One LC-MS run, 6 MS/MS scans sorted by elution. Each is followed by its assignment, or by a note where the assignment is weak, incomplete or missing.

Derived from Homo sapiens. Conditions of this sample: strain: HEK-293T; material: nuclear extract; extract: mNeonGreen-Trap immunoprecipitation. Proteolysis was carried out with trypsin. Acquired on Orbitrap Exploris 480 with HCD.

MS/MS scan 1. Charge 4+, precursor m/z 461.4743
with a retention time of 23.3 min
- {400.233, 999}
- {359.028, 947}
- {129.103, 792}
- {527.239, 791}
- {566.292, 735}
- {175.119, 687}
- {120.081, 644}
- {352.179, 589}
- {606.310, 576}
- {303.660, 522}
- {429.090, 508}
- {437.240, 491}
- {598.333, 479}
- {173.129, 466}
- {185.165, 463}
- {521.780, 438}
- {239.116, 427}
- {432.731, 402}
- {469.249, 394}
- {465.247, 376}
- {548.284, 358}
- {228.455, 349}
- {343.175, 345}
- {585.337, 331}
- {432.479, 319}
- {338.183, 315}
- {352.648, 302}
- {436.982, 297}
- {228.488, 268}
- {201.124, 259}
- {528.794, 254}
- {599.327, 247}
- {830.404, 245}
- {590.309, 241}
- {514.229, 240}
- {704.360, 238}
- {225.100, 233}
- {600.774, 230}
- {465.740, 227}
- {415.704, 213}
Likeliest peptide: HTVVEHLVSHHS[+79.9663]PQR
ID confidence: 0.99
Elemental formula: C76H120N27O25P | Monoisotopic mass: 1841.8686 Da | Protein's organism: Homo sapiens | Neutral mass: 1841.868 Da
Peaks accounted for:
| m/z | ion |
|---|---|
| 400.233 | y3 |
| 566.292 | b5 |
| 175.119 | y1 |
| 352.179 | b6++ |
| 606.310 | y5-H3PO4 |
| 303.660 | y5-H3PO4++ |
| 173.129 | int TV-CO |
| 521.780 | y9-H3PO4++ |
| 239.116 | b2 |
| 469.249 | y4-H3PO4 |
| 465.247 | y8-H3PO4++ |
| 548.284 | b5-H2O |
| 343.175 | b6-H2O++ |
| 338.183 | b3 |
| 352.648 | y5++ |
| 436.982 | precursor-H3PO4++++ |
| 201.124 | int TV |
| 830.404 | y7-H3PO4 |
| 590.309 | y10-H3PO4++ |
| 514.229 | y8++ |
| 704.360 | y12-H3PO4++ |
| 225.100 | int SH |
| 415.704 | y7-H3PO4++ |

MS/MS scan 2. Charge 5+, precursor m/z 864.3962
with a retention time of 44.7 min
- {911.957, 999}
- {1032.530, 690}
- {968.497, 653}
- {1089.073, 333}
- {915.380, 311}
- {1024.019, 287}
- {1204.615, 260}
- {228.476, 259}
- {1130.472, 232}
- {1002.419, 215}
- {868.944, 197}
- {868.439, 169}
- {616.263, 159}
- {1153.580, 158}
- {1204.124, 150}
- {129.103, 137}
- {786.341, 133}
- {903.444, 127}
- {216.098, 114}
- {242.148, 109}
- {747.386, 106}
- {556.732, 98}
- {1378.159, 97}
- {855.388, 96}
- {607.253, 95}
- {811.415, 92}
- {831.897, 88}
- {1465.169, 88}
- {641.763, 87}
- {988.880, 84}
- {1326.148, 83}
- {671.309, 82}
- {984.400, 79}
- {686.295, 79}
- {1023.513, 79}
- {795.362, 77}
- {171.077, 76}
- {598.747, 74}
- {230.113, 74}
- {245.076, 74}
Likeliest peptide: KGNENQDESQTSASSCDETEIQISNQEEAERQPLGHVTK as its M+1 isotope
ID confidence: 0.90
Elemental formula: C172H278N54O74S | Monoisotopic mass: 4315.9371 Da | Protein's organism: Homo sapiens | Neutral mass: 4316.945 Da (M+1 peak)
Peaks accounted for:
| m/z | ion |
|---|---|
| 911.957 | y16++ |
| 1032.530 | y18++ |
| 968.497 | y17++ |
| 1089.073 | y19++ |
| 915.380 | b8 |
| 1024.019 | y18-NH3++ |
| 1130.472 | b10 |
| 1002.419 | b9 |
| 868.944 | y15++ 13C |
| 868.439 | y15++ |
| 616.263 | b11++ |
| 1153.580 | y20++ |
| 1204.124 | y21++ |
| 129.103 | y1-H2O |
| 786.341 | b7 |
| 903.444 | y16-NH3++ |
| 216.098 | int SQ |
| 242.148 | int IQ |
| 747.386 | y13++ |
| 556.732 | b10-H2O++ |
| 607.253 | b11-H2O++ |
| 811.415 | y14++ |
| 1326.148 | y23++ |
| 671.309 | b6 |
| 984.400 | b9-H2O |
| 686.295 | b13-H2O++ |
| 1023.513 | y18-H2O++ |
| 230.113 | int QT |
| 245.076 | int DE |

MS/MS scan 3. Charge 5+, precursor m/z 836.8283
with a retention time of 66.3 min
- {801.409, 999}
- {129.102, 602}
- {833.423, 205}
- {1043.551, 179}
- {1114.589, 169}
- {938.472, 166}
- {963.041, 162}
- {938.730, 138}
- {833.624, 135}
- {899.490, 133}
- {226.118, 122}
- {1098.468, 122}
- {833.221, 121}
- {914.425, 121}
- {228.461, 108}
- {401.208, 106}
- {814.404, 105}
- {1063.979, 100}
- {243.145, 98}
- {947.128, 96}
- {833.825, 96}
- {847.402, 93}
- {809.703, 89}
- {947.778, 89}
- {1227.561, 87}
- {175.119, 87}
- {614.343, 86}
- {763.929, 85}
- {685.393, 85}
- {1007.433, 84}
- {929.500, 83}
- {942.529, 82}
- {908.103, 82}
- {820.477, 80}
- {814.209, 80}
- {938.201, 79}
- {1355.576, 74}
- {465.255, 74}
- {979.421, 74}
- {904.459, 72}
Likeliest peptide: LSTQHEESADEQKGSEAEGLKGDIISVIIANKPEASLER as its M+1 isotope
ID confidence: 0.90
Elemental formula: C176H292N50O67 | Monoisotopic mass: 4178.0979 Da | Protein's organism: Homo sapiens | Neutral mass: 4179.105 Da (M+1 peak)
Peaks accounted for:
| m/z | ion |
|---|---|
| 801.409 | y7 |
| 833.423 | precursor-NH3^5 13C |
| 1043.551 | y9 |
| 1114.589 | y10 |
| 963.041 | y18++ |
| 833.624 | precursor-NH3^5 13C2 |
| 899.490 | y26+++ |
| 1098.468 | b10 |
| 833.221 | precursor-NH3^5 |
| 401.208 | y7++ |
| 1063.979 | b20++ |
| 243.145 | int NK |
| 947.128 | b27+++ |
| 833.825 | precursor-NH3^5 13C3 |
| 847.402 | b24+++ |
| 809.703 | b23+++ |
| 175.119 | y1 |
| 614.343 | y11++ |
| 763.929 | y14++ |
| 1007.433 | b19++ |
| 929.500 | y8 |
| 820.477 | y15++ |
| 1355.576 | b12 |
| 465.255 | y8++ |

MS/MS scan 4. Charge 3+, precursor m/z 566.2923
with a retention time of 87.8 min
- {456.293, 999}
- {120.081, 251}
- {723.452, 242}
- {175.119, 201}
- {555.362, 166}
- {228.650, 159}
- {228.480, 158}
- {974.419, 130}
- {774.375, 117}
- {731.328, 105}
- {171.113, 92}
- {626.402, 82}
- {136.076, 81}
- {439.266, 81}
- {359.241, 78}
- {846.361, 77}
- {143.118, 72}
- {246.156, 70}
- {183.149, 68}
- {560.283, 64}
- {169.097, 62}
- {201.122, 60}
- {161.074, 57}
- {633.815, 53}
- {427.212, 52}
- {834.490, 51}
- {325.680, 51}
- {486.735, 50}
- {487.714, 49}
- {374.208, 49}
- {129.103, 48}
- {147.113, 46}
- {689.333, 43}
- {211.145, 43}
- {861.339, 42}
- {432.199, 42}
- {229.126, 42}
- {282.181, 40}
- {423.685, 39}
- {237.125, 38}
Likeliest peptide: LGLEFFDQPAVPLAR, carrying an aluminium ion in place of three protons (+23.958 Da) at an undetermined site
ID confidence: 0.90
Protein's organism: Homo sapiens | Neutral mass: 1695.855 Da
Peaks accounted for:
| m/z | ion |
|---|---|
| 456.293 | y4 |
| 120.081 | immonium F |
| 723.452 | y7 |
| 175.119 | y1 |
| 555.362 | y5 |
| 228.650 | y4++ |
| 974.419 | b8 |
| 731.328 | b6 |
| 171.113 | b2 |
| 626.402 | y6 |
| 439.266 | y4-NH3 |
| 359.241 | y3 |
| 846.361 | b7 |
| 143.118 | a2 |
| 246.156 | y2 |
| 183.149 | int PL-CO |
| 169.097 | int PA |
| 834.490 | y8-NH3 |
| 211.145 | int PL |
| 282.181 | int PLA |

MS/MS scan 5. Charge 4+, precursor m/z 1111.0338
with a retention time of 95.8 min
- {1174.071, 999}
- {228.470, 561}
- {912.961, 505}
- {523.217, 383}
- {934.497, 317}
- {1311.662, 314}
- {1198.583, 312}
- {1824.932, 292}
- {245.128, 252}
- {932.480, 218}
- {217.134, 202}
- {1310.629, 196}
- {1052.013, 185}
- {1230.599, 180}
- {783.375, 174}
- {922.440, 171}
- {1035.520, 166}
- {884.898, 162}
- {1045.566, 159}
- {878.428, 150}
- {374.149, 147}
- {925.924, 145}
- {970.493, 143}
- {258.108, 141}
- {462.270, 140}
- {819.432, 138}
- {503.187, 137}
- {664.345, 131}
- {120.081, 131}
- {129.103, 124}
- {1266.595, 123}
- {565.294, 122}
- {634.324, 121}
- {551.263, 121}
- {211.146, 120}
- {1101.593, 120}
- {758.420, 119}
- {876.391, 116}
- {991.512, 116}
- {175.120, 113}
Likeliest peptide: NMQEPIALHEMDTSN[+0.9840]GVLLPFYDPDTSIIYLCGKGDSSIR
ID confidence: 0.55
Next best: NMQEPIALHEMDTSNGVLLPFYDPDTSIIYLCGKGDSSIR as its M+1 isotope (prob. 0.30)
Protein's organism: Homo sapiens | Neutral mass: 4440.106 Da
Peaks accounted for (top candidate):
| m/z | ion |
|---|---|
| 1174.071 | y21++ |
| 912.961 | y17++ |
| 523.217 | int PFYD |
| 1311.662 | y12 |
| 1198.583 | y11 |
| 1824.932 | y17 |
| 245.128 | int PF |
| 217.134 | int PF-CO |
| 1052.013 | y19++ |
| 1230.599 | y22++ |
| 922.440 | y9 |
| 1035.520 | y10 |
| 374.149 | b3 |
| 925.924 | b17-H2O++ |
| 970.493 | y18++ |
| 258.108 | int QE |
| 462.270 | y4 |
| 819.432 | y8 |
| 503.187 | b4 |
| 120.081 | immonium F |
| 634.324 | y6 |
| 211.146 | int PI |
| 175.120 | y1 |

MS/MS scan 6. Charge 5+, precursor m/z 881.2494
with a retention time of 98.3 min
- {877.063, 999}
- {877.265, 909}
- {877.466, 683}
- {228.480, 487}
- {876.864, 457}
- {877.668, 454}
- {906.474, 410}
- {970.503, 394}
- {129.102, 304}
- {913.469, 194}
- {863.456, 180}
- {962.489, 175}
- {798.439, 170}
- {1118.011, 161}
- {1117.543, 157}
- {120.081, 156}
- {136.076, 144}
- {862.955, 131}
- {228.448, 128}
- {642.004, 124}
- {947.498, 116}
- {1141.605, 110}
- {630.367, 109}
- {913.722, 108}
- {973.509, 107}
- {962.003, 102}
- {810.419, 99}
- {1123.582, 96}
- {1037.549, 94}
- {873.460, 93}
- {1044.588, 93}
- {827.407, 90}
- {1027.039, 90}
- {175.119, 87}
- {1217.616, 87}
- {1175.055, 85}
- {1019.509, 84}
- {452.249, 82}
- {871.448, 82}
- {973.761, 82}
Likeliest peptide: LKEQLLDCEGEDGWNKLFDLIQSELYVRPDDVHVNIR as its M+3 isotope
ID confidence: 0.55
Next best: none of these (prob. 0.45)
Neutral mass: 4401.211 Da (M+3 peak)
Peaks accounted for:
| m/z | ion |
|---|---|
| 906.474 | y15++ |
| 970.503 | y16++ |
| 863.456 | y14++ 13C |
| 798.439 | y13++ |
| 120.081 | immonium F |
| 136.076 | immonium Y |
| 862.955 | y14++ |
| 1027.039 | y17++ |
| 175.119 | y1 |